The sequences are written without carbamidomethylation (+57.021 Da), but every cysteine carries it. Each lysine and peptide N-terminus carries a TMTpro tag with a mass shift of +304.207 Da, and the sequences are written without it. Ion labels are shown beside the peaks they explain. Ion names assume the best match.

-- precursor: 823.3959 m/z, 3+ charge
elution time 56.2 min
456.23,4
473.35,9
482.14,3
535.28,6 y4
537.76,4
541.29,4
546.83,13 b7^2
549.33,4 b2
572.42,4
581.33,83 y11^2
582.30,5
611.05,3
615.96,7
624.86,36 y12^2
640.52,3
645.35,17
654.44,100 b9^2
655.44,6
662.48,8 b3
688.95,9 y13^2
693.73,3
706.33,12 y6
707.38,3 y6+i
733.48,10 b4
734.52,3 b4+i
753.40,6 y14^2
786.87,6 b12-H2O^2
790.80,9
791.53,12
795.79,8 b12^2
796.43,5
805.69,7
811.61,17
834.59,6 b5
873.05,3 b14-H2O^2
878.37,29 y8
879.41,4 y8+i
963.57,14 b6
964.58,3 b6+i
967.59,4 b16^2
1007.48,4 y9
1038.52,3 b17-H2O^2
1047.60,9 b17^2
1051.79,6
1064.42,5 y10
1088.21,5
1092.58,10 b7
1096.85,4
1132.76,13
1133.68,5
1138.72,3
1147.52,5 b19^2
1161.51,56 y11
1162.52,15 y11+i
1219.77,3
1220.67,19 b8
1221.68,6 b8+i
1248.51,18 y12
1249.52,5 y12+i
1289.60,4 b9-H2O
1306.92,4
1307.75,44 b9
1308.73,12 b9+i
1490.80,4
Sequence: MLLATEEQSPGEGDGNCVTR - near certain, 99%
Molecular formula: C94[13C]7H167N27[15N]2O38S2 | Monoisotopic mass: 2467.1644 Da | Bonds covered: 15 of 19 | Neutral mass: 2467.166 Da | Peptide ends: one end was not made by the enzyme | Order not shown by the fragments: M1-L2, G13-D14, G15-N16, V18-T19

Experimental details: The biological material was derived from Homo sapiens. Experimental condition: material: retina (macular punch inferior to fovea); mixed in multiplex: post-mortem interval 12 h and 18 h, 7 donors; fraction: high pH fraction 21% acetonitrile. The sample was digested using trypsin. Acquired on Orbitrap Eclipse with CID. Fragment tolerance: 0.5 m/z.